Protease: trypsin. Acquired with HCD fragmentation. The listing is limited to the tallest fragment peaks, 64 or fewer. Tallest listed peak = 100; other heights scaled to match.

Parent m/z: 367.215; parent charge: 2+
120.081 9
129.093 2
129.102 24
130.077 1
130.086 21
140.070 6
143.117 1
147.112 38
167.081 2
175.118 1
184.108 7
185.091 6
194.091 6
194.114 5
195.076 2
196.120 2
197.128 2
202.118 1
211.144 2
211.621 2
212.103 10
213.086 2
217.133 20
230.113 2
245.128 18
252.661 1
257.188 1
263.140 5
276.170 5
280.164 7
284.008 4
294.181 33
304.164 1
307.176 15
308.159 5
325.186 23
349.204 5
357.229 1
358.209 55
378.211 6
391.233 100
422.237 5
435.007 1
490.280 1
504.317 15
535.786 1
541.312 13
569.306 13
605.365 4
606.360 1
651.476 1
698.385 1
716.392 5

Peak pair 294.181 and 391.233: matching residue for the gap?
The interval measures 97.052 and matches proline (P), residue mass 97.053.

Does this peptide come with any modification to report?
Nope.

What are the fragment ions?
y1 +K: 147.112
y2 +F: 294.181
y3 +P: 391.233
y4 +L: 504.317
y4²⁺: 252.661
y5 +T: 605.365
b2 +QT: 230.113
y1-H2O: 129.102
y1-NH3: 130.086
y2-H2O: 276.170
b2-H2O: 212.103
b2-NH3: 213.086
b3-H2O: 325.186
b4-H2O: 422.237
b5-H2O: 569.306
a2: 202.118
p-H2O²⁺: 358.209
int LP: 211.144
int PF-CO: 217.133
int PF: 245.128
immonium F: 120.081

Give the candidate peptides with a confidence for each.
- QTLPFK, 99%

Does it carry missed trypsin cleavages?
Zero.

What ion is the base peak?
At m/z 391.233: y3, corresponding to the last 3 residues (PFK), charge 1+.